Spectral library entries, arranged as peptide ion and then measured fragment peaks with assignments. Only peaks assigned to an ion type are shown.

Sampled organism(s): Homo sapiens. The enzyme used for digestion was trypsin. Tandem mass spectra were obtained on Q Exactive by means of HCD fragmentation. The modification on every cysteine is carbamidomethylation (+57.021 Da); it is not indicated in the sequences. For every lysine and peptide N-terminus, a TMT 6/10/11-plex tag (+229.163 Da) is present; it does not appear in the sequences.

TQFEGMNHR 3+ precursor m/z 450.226
120.081   924 <imm. F> | 158.092   110 <y1-NH3+> | 175.119   584 <y1+> | 230.170   897 <intact tag> | 295.151   50 <y2-NH3+>
303.223   108 <a1+> | 312.178   202 <y2+> | 331.218   662 <b1+> | 409.194   117 <y3-NH3+> | 426.221   216 <y3+>
431.281   181 <a2+> | 441.267   156 <b2-H2O+> | 459.277   999 <b2+> | 557.261   108 <y4+> | 578.351   333 <a3+>
597.256   96 <y5-NH3+> | 606.344   284 <b3+> | 614.283   629 <y5+> | 725.321   67 <y6-H2O+> | 743.327   167 <y6+>
792.410   123 <b5+>
Reliability: confident

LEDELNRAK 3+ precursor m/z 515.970
230.170   999 <intact tag> | 343.255   113 <b1+> | 376.275   619 <y1+> | 415.775   157 <y5++> | 447.313   311 <y2+>
472.297   96 <b2+> | 480.296   276 <y6++> | 587.324   333 <b3+> | 688.374   81 <a4+> | 716.365   266 <b4+>
Reliability: confident

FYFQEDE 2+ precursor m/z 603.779
120.081   370 <imm. F> | 136.076   43 <imm. Y> | 148.061   222 <y1+> | 230.170   351 <intact tag> | 245.077   96 <y2-H2O+>
263.087   115 <y2+> | 276.134   24 <int(FQ)> | 349.244   193 <a1+> | 377.239   573 <b1+> | 512.307   204 <a2+>
540.302   999 <b2+> | 659.376   196 <a3+> | 687.371   394 <b3+> | 787.434   90 <a4+> | 815.430   143 <b4+>
916.478   13 <a5+> | 944.475   13 <b5+> | 1059.500   25 <b6+>
Reliability: confident